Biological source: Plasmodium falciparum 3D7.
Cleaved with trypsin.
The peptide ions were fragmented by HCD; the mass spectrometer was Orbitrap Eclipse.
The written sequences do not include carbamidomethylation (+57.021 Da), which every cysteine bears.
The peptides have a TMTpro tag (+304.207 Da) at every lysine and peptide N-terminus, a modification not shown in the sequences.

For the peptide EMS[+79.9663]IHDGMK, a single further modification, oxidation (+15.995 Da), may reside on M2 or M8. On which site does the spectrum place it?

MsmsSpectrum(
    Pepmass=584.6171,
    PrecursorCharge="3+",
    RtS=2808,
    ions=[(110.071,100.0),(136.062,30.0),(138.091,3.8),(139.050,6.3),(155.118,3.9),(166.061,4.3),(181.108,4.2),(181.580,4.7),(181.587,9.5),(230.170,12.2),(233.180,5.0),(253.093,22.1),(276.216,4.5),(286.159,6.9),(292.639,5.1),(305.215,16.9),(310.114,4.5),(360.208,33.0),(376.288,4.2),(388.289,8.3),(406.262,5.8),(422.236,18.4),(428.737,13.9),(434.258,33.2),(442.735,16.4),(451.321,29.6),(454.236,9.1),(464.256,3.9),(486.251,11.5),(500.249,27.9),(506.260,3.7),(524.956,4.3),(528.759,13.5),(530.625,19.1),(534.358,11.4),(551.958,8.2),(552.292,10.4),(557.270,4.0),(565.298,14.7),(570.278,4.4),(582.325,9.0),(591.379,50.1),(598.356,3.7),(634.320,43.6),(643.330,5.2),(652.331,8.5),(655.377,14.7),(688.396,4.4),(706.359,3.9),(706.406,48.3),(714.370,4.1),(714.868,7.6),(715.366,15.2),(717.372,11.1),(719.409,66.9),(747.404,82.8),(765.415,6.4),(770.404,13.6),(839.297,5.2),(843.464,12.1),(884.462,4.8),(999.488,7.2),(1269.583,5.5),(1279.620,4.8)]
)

The modification resides on M8; written in full, EMS[+79.9663]IHDGM[+15.9949]K. A modification at M8 accounts for b2 at 565.298, y3 at 655.377 and y4 at 770.404, whereas one at M2 does not.

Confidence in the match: confident
Interpreted peaks: y1 (451.32) | y2 (598.36) | y3 (655.38) | y4 (770.40) | y5++ (454.24) | b1 (434.26) | b2 (565.30) | y2-CH4SO (534.36) | y3-CH4SO (591.38) | y4-CH4SO (706.41) | y5-CH4SO (843.46) | y5-CH4SO++ (422.24) | b3-H3PO4 (634.32) | b4-H3PO4 (747.40) | b5-H3PO4 (884.46) | b5-H3PO4++ (442.74) | b6-H3PO4 (999.49) | b6-H3PO4++ (500.25) | b7-H3PO4++ (528.76) | a1 (406.26) | parent-H3PO4+++ (551.96) | internal-HD (253.09) | internal-HDG (310.11) | Imm-H (110.07) | tag ion (305.22) | parent-H3PO4+++ iso1 (552.29)